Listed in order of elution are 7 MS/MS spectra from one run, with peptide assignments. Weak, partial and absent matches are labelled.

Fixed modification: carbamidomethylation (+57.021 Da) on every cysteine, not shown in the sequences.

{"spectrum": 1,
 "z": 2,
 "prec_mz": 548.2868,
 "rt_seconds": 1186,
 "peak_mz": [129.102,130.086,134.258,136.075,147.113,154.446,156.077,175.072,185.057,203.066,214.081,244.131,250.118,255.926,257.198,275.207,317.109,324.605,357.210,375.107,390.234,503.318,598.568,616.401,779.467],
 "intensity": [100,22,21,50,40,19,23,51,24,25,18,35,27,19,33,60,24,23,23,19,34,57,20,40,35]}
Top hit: DSNYLIDKK 0.99
Modified residues: none
Chemical formula: C48H78N12O17
Matched intensity: 78%
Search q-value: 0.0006
Precursor neutral mass: 1094.559 Da
Order not shown by the fragments: D1-S2
Matched peaks: 129.102 -> y1-H2O, 130.086 -> y1-NH3, 136.075 -> imm. Y, 147.113 -> y1, 175.072 -> a2, 185.057 -> b2-H2O, 203.066 -> b2, 244.131 -> internal DK, 257.198 -> y2-H2O, 275.207 -> y2, 317.109 -> b3, 357.210 -> internal IDK, 390.234 -> y3, 503.318 -> y4, 616.401 -> y5, 779.467 -> y6

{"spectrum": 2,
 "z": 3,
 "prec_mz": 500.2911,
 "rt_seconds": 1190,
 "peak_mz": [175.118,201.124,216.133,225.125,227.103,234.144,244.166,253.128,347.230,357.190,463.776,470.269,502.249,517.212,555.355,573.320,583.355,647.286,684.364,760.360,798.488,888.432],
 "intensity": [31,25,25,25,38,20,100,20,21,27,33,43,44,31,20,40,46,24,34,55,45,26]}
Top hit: RAEIISKQPELSK 0.99
Modified residues: none
Chemical formula: C65H115N19O21
Matched intensity: 51%
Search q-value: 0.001
Precursor neutral mass: 1497.851 Da
Order not shown by the fragments: R1-E3, S6-K7, P9-E10, S12-K13
Matched peaks: 201.124 -> internal IS, 216.133 -> y2-H2O, 227.103 -> internal PE, 234.144 -> y2, 347.230 -> y3, 357.190 -> b3, 463.776 -> b8++, 470.269 -> b4, 573.320 -> y5, 583.355 -> b5, 684.364 -> y6-NH3, 798.488 -> b7

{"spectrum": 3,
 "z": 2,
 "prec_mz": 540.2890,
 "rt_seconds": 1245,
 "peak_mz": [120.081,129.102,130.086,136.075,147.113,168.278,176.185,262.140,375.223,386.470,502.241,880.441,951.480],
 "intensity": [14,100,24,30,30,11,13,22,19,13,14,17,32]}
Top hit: KADINYLDK 0.99
Modified residues: none
Chemical formula: C48H78N12O16
Matched intensity: 81%
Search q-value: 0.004
Precursor neutral mass: 1078.563 Da
Order not shown by the fragments: D3-Y6
Matched peaks: 129.102 -> y1-H2O, 130.086 -> y1-NH3, 136.075 -> imm. Y, 147.113 -> y1, 262.140 -> y2, 375.223 -> y3, 880.441 -> y7, 951.480 -> y8

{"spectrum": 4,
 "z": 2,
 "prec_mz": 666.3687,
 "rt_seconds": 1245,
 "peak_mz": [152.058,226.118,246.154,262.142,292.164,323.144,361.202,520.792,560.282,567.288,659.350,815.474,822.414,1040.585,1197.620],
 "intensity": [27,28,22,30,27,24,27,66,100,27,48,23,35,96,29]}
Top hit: YKPQNNIIVDK 0.90
Modified residues: none
Chemical formula: C60H98N16O18
Matched intensity: 53%
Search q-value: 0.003
Precursor neutral mass: 1330.723 Da
Order not shown by the fragments: Y1-K2, P3-Q4, N5-I8, D10-K11
Matched peaks: 226.118 -> internal PQ, 262.142 -> y2, 292.164 -> b2, 361.202 -> y3, 520.792 -> y9++, 567.288 -> internal PQNNI, 815.474 -> y7, 1040.585 -> y9

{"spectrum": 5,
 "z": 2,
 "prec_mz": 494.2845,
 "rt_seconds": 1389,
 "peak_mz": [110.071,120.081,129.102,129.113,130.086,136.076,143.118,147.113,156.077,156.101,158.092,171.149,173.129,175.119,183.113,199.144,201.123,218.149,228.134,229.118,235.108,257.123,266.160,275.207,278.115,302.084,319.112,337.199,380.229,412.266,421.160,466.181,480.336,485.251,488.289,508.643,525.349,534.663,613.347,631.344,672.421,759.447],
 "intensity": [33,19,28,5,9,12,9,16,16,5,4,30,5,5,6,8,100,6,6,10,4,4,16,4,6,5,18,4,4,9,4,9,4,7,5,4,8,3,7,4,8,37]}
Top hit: DISFLHKK 0.99
Modified residues: none
Chemical formula: C46H74N12O12
Matched intensity: 62%
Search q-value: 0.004
Precursor neutral mass: 986.554 Da
Order not shown by the fragments: D1-I2
Matched peaks: 110.071 -> imm. H, 120.081 -> imm. F, 129.102 -> y1-H2O, 130.086 -> y1-NH3, 147.113 -> y1, 201.123 -> a2, 229.118 -> b2, 235.108 -> internal SF, 266.160 -> internal HK, 275.207 -> y2, 380.229 -> y6++, 412.266 -> y3, 485.251 -> internal SFLH, 525.349 -> y4, 672.421 -> y5, 759.447 -> y6

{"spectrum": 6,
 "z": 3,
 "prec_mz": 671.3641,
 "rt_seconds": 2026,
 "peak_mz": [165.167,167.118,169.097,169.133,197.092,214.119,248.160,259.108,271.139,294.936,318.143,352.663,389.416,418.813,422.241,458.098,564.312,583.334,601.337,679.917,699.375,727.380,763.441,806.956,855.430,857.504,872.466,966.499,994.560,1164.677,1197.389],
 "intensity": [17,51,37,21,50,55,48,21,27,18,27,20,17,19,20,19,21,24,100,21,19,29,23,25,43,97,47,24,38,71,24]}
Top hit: VNGESTFIGIHPSNVVLTK 0.60; or VNGESTFIGIHPSNVVITK 0.30
Precursor neutral mass: 2011.070 Da
Matched peaks (best match): 197.092 -> b2-NH3, 214.119 -> b2, 248.160 -> y2, 271.139 -> b3, 763.441 -> y14++, 806.956 -> y15++, 857.504 -> y8, 994.560 -> y9, 1164.677 -> y11

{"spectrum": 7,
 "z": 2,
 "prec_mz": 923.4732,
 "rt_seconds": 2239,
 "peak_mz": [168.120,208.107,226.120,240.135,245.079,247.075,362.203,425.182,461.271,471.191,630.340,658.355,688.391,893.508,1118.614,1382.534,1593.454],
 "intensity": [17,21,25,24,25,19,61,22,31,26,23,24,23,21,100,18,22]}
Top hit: [Gln->pyro-Glu]-QLMDEKPQFTALVSQK 0.90
Modified residues: cyclisation to pyroglutamate on the N-terminus
Chemical formula: C82H132N20O26S
Matched intensity: 66%
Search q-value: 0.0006
Precursor neutral mass: 1844.932 Da
Order not shown by the fragments: Q1-D4, E5-K6, P7-Q8, F9-L12, S14-K16
Matched peaks: 226.120 -> internal PQ, 245.079 -> internal DE, 247.075 -> internal MD, 362.203 -> y3, 461.271 -> y4, 471.191 -> b4, 658.355 -> internal PQFTAL, 893.508 -> y8, 1118.614 -> y10

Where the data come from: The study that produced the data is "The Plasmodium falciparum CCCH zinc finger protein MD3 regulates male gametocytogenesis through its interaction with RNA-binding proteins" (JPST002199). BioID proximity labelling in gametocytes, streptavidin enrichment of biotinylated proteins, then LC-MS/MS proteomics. Sample details: organism: Plasmodium falciparum. Digestion was done with trypsin. Which fragmentation method? HCD.